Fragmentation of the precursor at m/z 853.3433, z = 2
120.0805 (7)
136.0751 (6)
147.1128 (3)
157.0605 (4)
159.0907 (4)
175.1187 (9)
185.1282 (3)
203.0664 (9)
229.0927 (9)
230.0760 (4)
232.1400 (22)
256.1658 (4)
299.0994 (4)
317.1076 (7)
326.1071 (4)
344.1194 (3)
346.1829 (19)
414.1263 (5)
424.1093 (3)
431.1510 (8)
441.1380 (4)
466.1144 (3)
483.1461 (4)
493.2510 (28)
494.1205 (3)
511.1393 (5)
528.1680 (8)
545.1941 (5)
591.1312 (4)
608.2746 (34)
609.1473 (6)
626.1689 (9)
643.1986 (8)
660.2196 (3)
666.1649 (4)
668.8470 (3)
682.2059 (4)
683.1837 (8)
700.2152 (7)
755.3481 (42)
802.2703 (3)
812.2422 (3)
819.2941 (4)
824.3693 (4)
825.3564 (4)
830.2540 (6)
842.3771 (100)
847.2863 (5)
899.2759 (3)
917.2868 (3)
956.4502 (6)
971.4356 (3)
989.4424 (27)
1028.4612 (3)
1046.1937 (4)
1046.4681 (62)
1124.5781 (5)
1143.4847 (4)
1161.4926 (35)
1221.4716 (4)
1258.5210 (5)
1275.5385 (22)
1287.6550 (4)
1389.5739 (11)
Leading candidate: SDNNNDGFSFDFNGR, 99%
Chemical formula: C71H96N22O28 | Matched intensity: 80% | Bond coverage: 13 of 14 | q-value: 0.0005 | Observed mass: 1704.672 Da | Specificity: one end was not made by the enzyme
Fragment annotation:
- y7, 842.3771
- y9, 1046.4681
- y6, 755.3481
- y10, 1161.4926
- y5, 608.2746
- y4, 493.2510
- y8, 989.4424
- y11, 1275.5385
- y2, 232.1400
- y3, 346.1829
- y12, 1389.5739
- y1, 175.1187
- int NN, 229.0927
- b2, 203.0664
- b4, 431.1510
- b6-NH3, 643.1986
- b5-NH3, 528.1680
- immonium F, 120.0805
- b3, 317.1076
- b7-NH3, 700.2152
- b4-NH3, 414.1263
- b8-NH3, 847.2863
- b5, 545.1941
- y11-NH3, 1258.5210
- y7-NH3, 825.3564
- y10-H2O, 1143.4847
- y7-H2O, 824.3693
- b3-H2O, 299.0994
- int DN, 230.0760
- y9-H2O, 1028.4612
- b6, 660.2196
- int DNN, 344.1194
- y8-H2O, 971.4356

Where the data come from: The proteins were cleaved with trypsin. MS instrument: Orbitrap Exploris 480 | fragmentation: HCD.